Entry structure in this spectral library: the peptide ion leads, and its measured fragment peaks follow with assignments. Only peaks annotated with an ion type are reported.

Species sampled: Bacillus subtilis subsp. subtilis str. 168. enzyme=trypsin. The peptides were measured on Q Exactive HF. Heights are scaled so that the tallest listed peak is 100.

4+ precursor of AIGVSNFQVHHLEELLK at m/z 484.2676
110.072 21 imm. H
120.081 17 imm. F
129.102 76 y1-H2O
130.087 6 y1-NH3
147.113 15 y1
157.097 21 int. GV
157.134 100 a2
185.129 18 b2
202.082 6 int. SN
242.185 4 y2-H2O
244.130 4 int. GVS
260.197 6 y2
441.258 4 y7^2
509.787 12 y8^2
531.951 8 y13^3
583.981 33 y15^3
614.841 3 y10-NH3^2
621.675 4 y16^3
696.886 4 y11^2
697.387 6 y11^2 M+1
753.906 11 y12^2
788.913 4 y13-NH3^2
797.422 40 y13^2
881.510 5 y7
1018.569 4 y8
1117.630 3 y9
Confidence: 0.99